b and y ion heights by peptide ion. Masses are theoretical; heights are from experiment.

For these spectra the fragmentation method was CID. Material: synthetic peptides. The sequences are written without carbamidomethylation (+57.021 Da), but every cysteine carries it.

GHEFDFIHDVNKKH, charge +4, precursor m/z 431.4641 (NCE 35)
138.0938,1 = y(3)+++;
142.5895,1 = y(2)++;
156.0768,28 = y(1);
176.1080,1 = y(4)+++;
195.0876,25 = b(2);
206.6370,2 = y(3)++;
209.1309,1 = y(5)+++;
236.1030,1 = b(4)++;
247.4732,1 = y(6)+++;
263.6584,2 = y(4)++;
284.1717,3 = y(2);
293.1595,27 = y(7)+++;
293.6164,27 = b(5)++;
313.1927,53 = y(5)++;
324.1302,9 = b(3);
328.4839,1 = b(8)+++;
330.8542,10 = y(8)+++;
367.1506,5 = b(6)++;
370.7061,17 = y(6)++;
379.8770,87 = y(9)+++;
399.8490,1 = b(10)+++;
412.2667,4 = y(3);
418.2193,16 = y(10)+++;
439.2356,100 = y(7)++;
467.2421,15 = y(11)+++;
471.1987,4 = b(4);
480.5616,1 = b(12)+++;
492.2221,15 = b(8)++;
495.7776,43 = y(8)++;
510.2563,9 = y(12)+++;
523.2599,1 = b(13)+++;
526.3096,4 = y(4);
549.7356,42 = b(9)++;
555.9426,1 = y(13)+++;
569.3118,19 = y(9)++;
586.2256,41 = b(5);
599.2698,3 = b(10)++;
625.3780,3 = y(5);
626.8253,13 = y(10)++;
656.2913,3 = b(11)++;
700.3595,1 = y(11)++;
720.3387,3 = b(12)++;
733.2940,35 = b(6);
740.4050,6 = y(6);
764.8808,1 = y(12)++;
784.3862,1 = b(13)++;
846.3781,7 = b(7);
877.4639,1 = y(7);
983.4370,1 = b(8);
990.5479,1 = y(8);
1098.4640,1 = b(9);
1197.5323,1 = b(10);
1311.5753,1 = b(11)

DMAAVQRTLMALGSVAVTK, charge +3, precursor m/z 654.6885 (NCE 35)
247.0747,2 = b(2);
248.1605,6 = y(2);
259.1708,1 = y(5)++;
318.1118,3 = b(3);
331.1976,1 = y(7)++;
347.2289,10 = y(3);
386.6922,1 = b(7)++;
387.7396,2 = y(8)++;
389.1489,3 = b(4);
418.2660,11 = y(4);
423.2582,3 = y(9)++;
437.2160,3 = b(8)++;
488.2173,11 = b(5);
488.7784,11 = y(10)++;
493.7580,10 = b(9)++;
517.3344,10 = y(5);
545.3204,10 = y(11)++;
559.2783,24 = b(10)++;
594.7968,58 = b(11)++;
595.8443,65 = y(12)++;
604.3665,20 = y(6);
616.2759,12 = b(6);
661.3879,100 = y(7);
673.8948,20 = y(13)++;
679.8496,28 = b(13)++;
723.3656,8 = b(14)++;
737.9241,52 = y(14)++;
772.3770,4 = b(7);
772.8998,8 = b(15)++;
774.4720,24 = y(8);
787.4584,12 = y(15)++;
808.4184,32 = b(16)++;
822.9769,11 = y(16)++;
845.5091,15 = y(9);
857.9526,31 = b(17)++;
858.4955,31 = y(17)++;
873.4247,4 = b(8);
908.4764,12 = b(18)++;
924.0157,1 = y(18)++;
976.5496,11 = y(10);
986.5088,8 = b(9);
1089.6337,1 = y(11);
1117.5493,2 = b(10);
1188.5864,5 = b(11);
1190.6813,1 = y(12);
1301.6704,1 = b(12);
1358.6919,1 = b(13);
1445.7239,1 = b(14)

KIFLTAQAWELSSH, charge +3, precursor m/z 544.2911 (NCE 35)
156.0768,3 = y(1);
195.1310,1 = b(3)++;
222.1161,1 = y(4)++;
242.1863,3 = b(2);
243.1088,12 = y(2);
286.6374,3 = y(5)++;
302.1969,1 = b(5)++;
330.1408,45 = y(3);
337.7154,2 = b(6)++;
379.6770,45 = y(6)++;
389.2547,9 = b(3);
401.7447,15 = b(7)++;
415.1956,22 = y(7)++;
437.2633,37 = b(8)++;
443.2249,86 = y(4);
479.2249,16 = y(8)++;
502.3388,26 = b(4);
514.7434,14 = y(9)++;
530.3029,39 = b(9)++;
565.2673,15 = y(10)++;
572.2675,100 = y(5);
594.8242,47 = b(10)++;
603.3865,24 = b(5);
621.8093,7 = y(11)++;
651.3663,51 = b(11)++;
674.4236,27 = b(6);
694.8823,26 = b(12)++;
695.3435,26 = y(12)++;
738.3983,4 = b(13)++;
751.8856,13 = y(13)++;
758.3468,78 = y(6);
802.4822,28 = b(7);
829.3839,34 = y(7);
873.5193,40 = b(8);
957.4424,3 = y(8);
1028.4796,1 = y(9);
1059.5986,6 = b(9);
1129.5272,1 = y(10);
1188.6411,2 = b(10);
1242.6113,1 = y(11);
1389.6797,1 = y(12)

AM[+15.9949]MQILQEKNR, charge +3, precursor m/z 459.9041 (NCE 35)
175.1190,1 = y(1);
209.1321,1 = y(3)++;
219.0798,6 = b(2);
273.6534,1 = y(4)++;
289.1619,1 = y(2);
337.6826,1 = y(5)++;
350.1203,2 = b(3);
394.2247,4 = y(6)++;
417.2568,1 = y(3);
450.7667,18 = y(7)++;
478.1789,1 = b(4);
514.7960,10 = y(8)++;
545.2752,1 = b(9)++;
546.2994,1 = y(4);
580.3162,100 = y(9)++;
591.2629,2 = b(5);
602.2966,1 = b(10)++;
653.8339,5 = y(10)++;
674.3580,1 = y(5);
704.3470,1 = b(6);
787.4421,1 = y(6);
832.4056,1 = b(7);
900.5261,1 = y(7);
961.4482,1 = b(8)

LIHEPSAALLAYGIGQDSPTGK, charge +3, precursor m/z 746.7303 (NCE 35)
227.1754,1 = b(2);
245.1370,1 = y(5)++;
305.1819,2 = y(3);
339.1845,1 = b(6)++;
364.2343,1 = b(3);
395.1905,1 = y(8)++;
402.2347,37 = y(4);
410.2216,3 = b(8)++;
480.2433,3 = y(10)++;
489.2667,19 = y(5);
493.2769,2 = b(4);
523.3057,13 = b(10)++;
558.8242,23 = b(11)++;
561.7749,11 = y(11)++;
590.3297,2 = b(5);
597.2935,9 = y(12)++;
604.2937,12 = y(6);
640.3559,30 = b(12)++;
653.8355,2 = y(13)++;
668.8666,42 = b(13)++;
677.3617,3 = b(6);
710.3776,7 = y(14)++;
725.4086,72 = b(14)++;
732.3522,35 = y(7);
753.9194,3 = b(15)++;
789.3737,47 = y(8);
817.9487,26 = b(16)++;
819.4359,9 = b(8);
824.9307,1 = y(17)++;
875.4622,45 = b(17)++;
902.4578,12 = y(9);
918.9781,100 = b(18)++;
932.5200,4 = b(9);
959.4792,28 = y(10);
967.5045,7 = b(19)++;
1006.5078,7 = y(20)++;
1018.0284,30 = b(20)++;
1045.6040,4 = b(10);
1046.5391,12 = b(21)++;
1063.0498,3 = y(21)++;
1116.6411,7 = b(11);
1122.5426,14 = y(11);
1193.5797,3 = y(12);
1279.7045,3 = b(12);
1306.6637,1 = y(13);
1336.7260,1 = b(13);
1449.8101,1 = b(14);
1506.8315,1 = b(15);
1745.9069,1 = y(18)

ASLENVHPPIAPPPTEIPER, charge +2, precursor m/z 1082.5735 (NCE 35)
304.1616,1 = y(2);
401.2031,2 = b(4);
401.2143,2 = y(3);
514.2984,4 = y(4);
515.2460,1 = b(5);
529.7851,1 = b(10)++;
565.3036,1 = b(11)++;
610.3377,1 = y(11)++;
614.3144,3 = b(6);
643.3409,1 = y(5);
658.8641,1 = y(12)++;
662.3564,1 = b(13)++;
707.3904,11 = y(13)++;
744.3887,1 = y(6);
751.3734,29 = b(7);
761.4066,1 = b(15)++;
775.9199,5 = y(14)++;
825.4541,1 = y(15)++;
841.4414,2 = y(7);
848.4261,2 = b(8);
882.4700,4 = b(17)++;
882.4756,4 = y(16)++;
938.4942,4 = y(8);
945.4789,1 = b(9);
946.9969,1 = y(17)++;
995.5176,1 = b(19)++;
1003.5389,1 = y(18)++;
1035.5470,39 = y(9);
1047.0549,1 = y(19)++;
1058.5629,6 = b(10);
1106.5841,10 = y(10);
1129.6000,20 = b(11);
1219.6681,2 = y(11);
1226.6528,1 = b(12);
1316.7208,11 = y(12);
1323.7056,1 = b(13);
1413.7737,100 = y(13);
1420.7583,1 = b(14);
1521.8060,1 = b(15);
1550.8325,6 = y(14);
1649.9010,1 = y(15);
1650.8486,4 = b(16);
1763.9326,4 = b(17);
1763.9438,4 = y(16);
1860.9855,1 = b(18);
1990.0281,2 = b(19)

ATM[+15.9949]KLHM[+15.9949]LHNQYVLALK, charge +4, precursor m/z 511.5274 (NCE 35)
147.1128,2 = y(1);
166.1206,1 = y(3)++;
173.0921,5 = b(2);
222.6627,1 = y(4)++;
224.6149,1 = b(4)++;
233.4600,1 = b(6)+++;
260.1969,5 = y(2);
272.1969,3 = y(5)++;
281.1569,2 = b(5)++;
282.4718,1 = b(7)+++;
320.1275,1 = b(3);
320.1665,1 = b(8)+++;
331.2340,7 = y(3);
349.6863,4 = b(6)++;
353.7285,2 = y(6)++;
365.8528,2 = b(9)+++;
400.2363,3 = y(10)+++;
403.8671,17 = b(10)+++;
417.7578,4 = y(7)++;
423.2040,4 = b(7)++;
444.3181,36 = y(4);
446.5533,58 = b(11)+++;
448.2224,2 = b(4);
449.2481,3 = y(11)+++;
474.7793,11 = y(8)++;
479.7461,19 = b(8)++;
494.9344,3 = y(12)+++;
500.9077,19 = b(12)+++;
532.6291,3 = y(13)+++;
533.9305,5 = b(13)+++;
543.3087,35 = y(9)++;
543.3865,35 = y(5);
548.2755,20 = b(9)++;
561.3065,12 = b(5);
571.6252,5 = b(14)+++;
575.3274,12 = y(14)+++;
595.3043,6 = b(15)+++;
599.8508,4 = y(10)++;
605.2970,16 = b(10)++;
624.3392,100 = y(15)+++;
658.0217,30 = y(16)+++;
669.3263,21 = b(11)++;
673.3685,14 = y(11)++;
698.3654,1 = b(6);
706.4498,39 = y(6);
741.8979,12 = y(12)++;
750.8580,9 = b(12)++;
798.4399,3 = y(13)++;
800.3922,13 = b(13)++;
834.5084,5 = y(7);
845.4008,1 = b(7);
856.9342,11 = b(14)++;
862.4874,2 = y(14)++;
892.4528,16 = b(15)++;
948.5513,1 = y(8);
948.9948,1 = b(16)++;
958.4849,1 = b(8);
1085.6102,1 = y(9);
1095.5438,1 = b(9);
1198.6942,1 = y(10)

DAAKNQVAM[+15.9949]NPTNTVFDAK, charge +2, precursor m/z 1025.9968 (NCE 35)
333.1768,4 = y(3);
386.2034,3 = b(4);
480.2453,19 = y(4);
500.2463,6 = b(5);
530.2480,1 = b(10)++;
553.7775,1 = y(10)++;
579.3137,9 = y(5);
627.2952,1 = y(11)++;
628.3049,6 = b(6);
629.2982,1 = b(12)++;
680.3614,17 = y(6);
686.3197,2 = b(13)++;
712.3480,3 = y(13)++;
727.3734,28 = b(7);
736.8436,3 = b(14)++;
776.3772,5 = y(14)++;
786.3777,4 = b(15)++;
794.4043,11 = y(7);
798.4105,12 = b(8);
833.3987,3 = y(15)++;
895.4520,8 = y(8);
897.4462,24 = y(16)++;
917.4254,26 = b(17)++;
932.9647,19 = y(17)++;
945.4459,22 = b(9);
952.9440,10 = b(18)++;
968.4833,100 = y(18)++;
992.5048,75 = y(9);
1059.4888,29 = b(10);
1106.5476,37 = y(10);
1156.5415,1 = b(11);
1253.5830,23 = y(11);
1257.5892,8 = b(12);
1324.6201,71 = y(12);
1371.6321,11 = b(13);
1423.6886,18 = y(13);
1472.6798,4 = b(14);
1551.7472,8 = y(14);
1571.7483,10 = b(15);
1665.7900,18 = y(15);
1718.8167,6 = b(16);
1833.8436,32 = b(17);
1904.8807,1 = b(18)

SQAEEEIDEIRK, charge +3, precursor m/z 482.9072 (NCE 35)
147.1128,1 = y(1);
152.1106,1 = y(2)++;
208.6526,1 = y(3)++;
216.0979,37 = b(2);
273.1739,2 = y(4)++;
287.1350,6 = b(3);
303.2139,1 = y(2);
330.6874,2 = y(5)++;
387.2294,9 = y(6)++;
416.1776,3 = b(4);
416.2980,3 = y(3);
451.7507,5 = y(7)++;
545.2202,4 = b(5);
545.3406,4 = y(4);
616.3119,100 = y(10)++;
650.8044,1 = b(11)++;
660.3675,5 = y(5);
674.2628,2 = b(6);
680.3412,4 = y(11)++;
773.4516,1 = y(6);
787.3469,1 = b(7);
902.3738,1 = b(8);
902.4942,1 = y(7);
1031.4164,1 = b(9);
1031.5367,1 = y(8);
1160.5793,1 = y(9)

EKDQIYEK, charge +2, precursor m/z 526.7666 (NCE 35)
251.1188,3 = b(4)++;
258.1448,16 = b(2);
276.1554,18 = y(2);
307.6609,1 = b(5)++;
373.1718,9 = b(3);
389.1925,5 = b(6)++;
439.2187,61 = y(3);
453.7138,12 = b(7)++;
462.2453,53 = y(7)++;
501.2303,6 = b(4);
552.3028,23 = y(4);
614.3144,8 = b(5);
680.3614,30 = y(5);
777.3777,10 = b(6);
795.3883,100 = y(6);
906.4203,27 = b(7);
923.4833,4 = y(7)

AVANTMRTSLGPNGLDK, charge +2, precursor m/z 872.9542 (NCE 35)
262.1397,11 = y(2);
356.1928,8 = b(4);
375.2238,10 = y(3);
407.2269,3 = y(8)++;
423.2185,7 = b(8)++;
432.2453,20 = y(4);
457.2405,4 = b(5);
501.2667,5 = y(10)++;
523.2766,15 = b(10)++;
546.2882,3 = y(5);
551.7873,11 = b(11)++;
579.3173,4 = y(11)++;
588.2810,12 = b(6);
600.3137,3 = b(12)++;
643.3409,28 = y(6);
657.3351,1 = b(13)++;
695.3614,20 = y(13)++;
700.3624,73 = y(7);
742.3879,13 = b(15)++;
744.3821,40 = b(7);
752.3828,24 = y(14)++;
787.9014,57 = y(15)++;
799.9014,14 = b(16)++;
813.4465,22 = y(8);
837.4356,35 = y(16)++;
845.4298,47 = b(8);
900.4785,8 = y(9);
932.4619,23 = b(9);
1001.5262,21 = y(10);
1045.5459,100 = b(10);
1102.5674,37 = b(11);
1157.6273,19 = y(11);
1199.6201,5 = b(12);
1288.6678,7 = y(12);
1313.6631,24 = b(13);
1370.6846,11 = b(14);
1483.7686,21 = b(15);
1574.7955,2 = y(15);
1598.7955,26 = b(16)